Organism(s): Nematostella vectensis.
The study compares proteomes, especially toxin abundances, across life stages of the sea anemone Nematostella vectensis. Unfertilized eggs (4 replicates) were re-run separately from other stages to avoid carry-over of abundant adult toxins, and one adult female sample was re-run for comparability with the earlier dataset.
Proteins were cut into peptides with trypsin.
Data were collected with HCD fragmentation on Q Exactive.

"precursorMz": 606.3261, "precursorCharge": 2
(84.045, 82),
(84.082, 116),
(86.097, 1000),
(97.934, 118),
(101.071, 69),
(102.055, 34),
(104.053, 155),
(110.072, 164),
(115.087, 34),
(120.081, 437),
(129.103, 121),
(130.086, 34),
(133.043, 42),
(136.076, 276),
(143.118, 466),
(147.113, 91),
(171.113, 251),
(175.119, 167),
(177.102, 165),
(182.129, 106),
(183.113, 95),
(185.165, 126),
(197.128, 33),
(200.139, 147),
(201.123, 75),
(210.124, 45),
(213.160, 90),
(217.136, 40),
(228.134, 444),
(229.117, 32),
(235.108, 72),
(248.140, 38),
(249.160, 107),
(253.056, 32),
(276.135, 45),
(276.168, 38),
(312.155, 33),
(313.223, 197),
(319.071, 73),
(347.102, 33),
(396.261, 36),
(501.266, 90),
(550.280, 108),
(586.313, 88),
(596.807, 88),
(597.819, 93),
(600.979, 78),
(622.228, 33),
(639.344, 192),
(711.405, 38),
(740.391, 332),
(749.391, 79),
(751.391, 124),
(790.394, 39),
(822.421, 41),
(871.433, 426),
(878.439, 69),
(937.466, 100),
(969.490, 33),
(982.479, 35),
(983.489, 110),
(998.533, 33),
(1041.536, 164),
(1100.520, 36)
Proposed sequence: GLGLMTSYITR [99%]
PTMs: none
Molecular formula: C53H90N14O16S
Calculated monoisotopic mass: 1210.6380 Da
Intensity explained: 51%
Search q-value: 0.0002
From protein: TATA-binding protein-associated factor 172 (NEMVEDRAFT_v1g169525, A7SE43)
Organism: Nematostella vectensis
Fragment annotation:
86.097 → immonium L/I
143.118 → a2
228.134 → b3
871.433 → y7
740.391 → y6
136.076 → immonium Y
171.113 → b2
639.344 → y5
175.119 → y1
1041.536 → y9
104.053 → immonium M
200.139 → a3
597.819 → precursor-17(2+)
210.124 → b3-18
276.168 → y2